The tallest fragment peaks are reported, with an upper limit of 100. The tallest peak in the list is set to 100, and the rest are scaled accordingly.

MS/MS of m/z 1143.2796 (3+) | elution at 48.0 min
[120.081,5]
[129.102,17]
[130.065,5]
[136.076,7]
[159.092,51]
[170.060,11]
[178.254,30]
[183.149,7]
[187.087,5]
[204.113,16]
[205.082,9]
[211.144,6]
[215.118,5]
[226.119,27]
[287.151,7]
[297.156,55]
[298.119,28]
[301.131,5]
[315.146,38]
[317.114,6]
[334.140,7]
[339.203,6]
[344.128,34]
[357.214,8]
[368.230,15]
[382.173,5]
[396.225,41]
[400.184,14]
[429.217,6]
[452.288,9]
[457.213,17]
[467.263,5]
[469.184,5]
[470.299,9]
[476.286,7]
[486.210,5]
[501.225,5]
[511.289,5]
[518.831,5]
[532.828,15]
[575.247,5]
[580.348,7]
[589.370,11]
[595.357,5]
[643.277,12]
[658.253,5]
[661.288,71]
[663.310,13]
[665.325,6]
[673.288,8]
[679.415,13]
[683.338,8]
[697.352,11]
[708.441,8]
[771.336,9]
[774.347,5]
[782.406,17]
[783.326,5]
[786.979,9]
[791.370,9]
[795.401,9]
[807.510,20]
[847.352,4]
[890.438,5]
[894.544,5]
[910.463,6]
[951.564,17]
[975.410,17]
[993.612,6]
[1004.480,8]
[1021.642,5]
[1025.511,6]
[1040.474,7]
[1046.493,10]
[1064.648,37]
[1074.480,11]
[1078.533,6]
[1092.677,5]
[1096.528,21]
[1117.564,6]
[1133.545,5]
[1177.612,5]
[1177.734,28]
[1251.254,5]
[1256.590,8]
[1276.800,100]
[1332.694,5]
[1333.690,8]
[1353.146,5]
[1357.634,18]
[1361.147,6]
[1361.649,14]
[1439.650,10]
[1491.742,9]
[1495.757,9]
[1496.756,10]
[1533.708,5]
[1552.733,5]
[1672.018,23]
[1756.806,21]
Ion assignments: y2 205.08, y6 661.29, y8 847.35, y10 975.41, y11 1074.48, y14 1357.63, y18 1756.81, b4 357.21, b5 470.30, b9 894.54, b10 951.56, b10++ 476.29, b11 1064.65, b11++ 532.83, b12 1177.73, b12++ 589.37, b13 1276.80, b16++ 786.98, b17 1672.02, y6-H2O 643.28, b4-H2O 339.20, b5-H2O 452.29, int(PQA) 297.16, int(PMD) 344.13, int(VPQA) 396.23, int(PSSQ) 400.18, int(PMDL) 457.21, int(PQAGL) 467.26, int(PSVVGA) 511.29, int(PQAGLI) 580.35
Proposed sequence: ALATLKPQAGLIVPQAVPSSQPSVVGAGEPMDLGE
Posterior probability: 90%
Modified residues: none | Error: +2.9 ppm | Matched intensity: 48% | Bond coverage: 15 of 34 | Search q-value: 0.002 | Protein's organism: Homo sapiens | Stretches of unproven order: A1-T4, K6-A9, P14-A16, P18-Q21, P22-V24, G26-A27, G28-E29, P30-L33, G34-E35

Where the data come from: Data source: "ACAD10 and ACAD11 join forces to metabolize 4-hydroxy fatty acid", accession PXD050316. The sample was prepared from Homo sapiens. Sample conditions: material: cell lysate affinity pull-down; extract: anti-HA pull-down. The enzyme used for digestion was Glu-C. Fragment spectra were generated by HCD and measured on Orbitrap Fusion Lumos.